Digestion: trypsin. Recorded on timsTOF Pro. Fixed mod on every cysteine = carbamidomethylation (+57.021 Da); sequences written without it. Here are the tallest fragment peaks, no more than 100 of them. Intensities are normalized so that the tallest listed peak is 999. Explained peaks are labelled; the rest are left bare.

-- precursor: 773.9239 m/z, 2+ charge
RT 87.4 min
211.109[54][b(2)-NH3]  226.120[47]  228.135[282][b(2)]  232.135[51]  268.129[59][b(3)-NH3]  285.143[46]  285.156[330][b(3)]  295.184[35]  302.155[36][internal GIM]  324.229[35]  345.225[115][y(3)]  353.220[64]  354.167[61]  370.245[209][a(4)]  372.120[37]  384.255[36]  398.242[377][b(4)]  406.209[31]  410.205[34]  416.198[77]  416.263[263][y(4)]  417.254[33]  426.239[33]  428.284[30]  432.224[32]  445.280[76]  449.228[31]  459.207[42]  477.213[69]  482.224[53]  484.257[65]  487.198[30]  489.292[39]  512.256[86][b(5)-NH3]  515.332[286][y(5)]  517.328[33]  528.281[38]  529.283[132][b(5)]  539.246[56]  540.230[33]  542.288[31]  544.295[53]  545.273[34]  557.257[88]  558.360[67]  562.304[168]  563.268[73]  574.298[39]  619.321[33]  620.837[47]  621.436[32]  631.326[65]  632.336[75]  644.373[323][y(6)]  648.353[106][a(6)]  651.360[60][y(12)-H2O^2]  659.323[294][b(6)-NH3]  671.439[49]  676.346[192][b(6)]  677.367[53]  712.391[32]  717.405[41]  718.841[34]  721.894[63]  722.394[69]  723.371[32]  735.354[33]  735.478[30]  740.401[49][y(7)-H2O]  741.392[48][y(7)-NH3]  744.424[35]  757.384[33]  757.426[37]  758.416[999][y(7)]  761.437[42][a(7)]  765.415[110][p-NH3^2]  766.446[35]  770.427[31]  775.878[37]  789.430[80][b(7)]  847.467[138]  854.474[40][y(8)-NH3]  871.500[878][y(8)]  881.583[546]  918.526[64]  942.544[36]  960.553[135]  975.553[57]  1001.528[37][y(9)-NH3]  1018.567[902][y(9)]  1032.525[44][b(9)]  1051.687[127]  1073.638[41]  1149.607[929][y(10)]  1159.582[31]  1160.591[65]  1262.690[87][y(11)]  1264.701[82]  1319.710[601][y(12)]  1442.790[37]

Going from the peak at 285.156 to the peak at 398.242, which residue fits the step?
Observed difference: 113.086. Matching residue: leucine or isoleucine (L/I). Residue mass: 113.084.

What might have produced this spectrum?
NIGIMFLNEVALGR - 0.99

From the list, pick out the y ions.
y3, y4, y5, y6, y7, y8, y9, y10, y11 and y12.

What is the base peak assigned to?
The annotation at m/z 758.416 is y(7), which stands for the last 7 residues (NEVALGR), charge 1+.

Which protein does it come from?
Poly [ADP-ribose] polymerase (EDS130_LOCUS13543, A0A814EN69, Adineta ricciae), residues 471 to 484 (other genes whose proteins hold it: 2).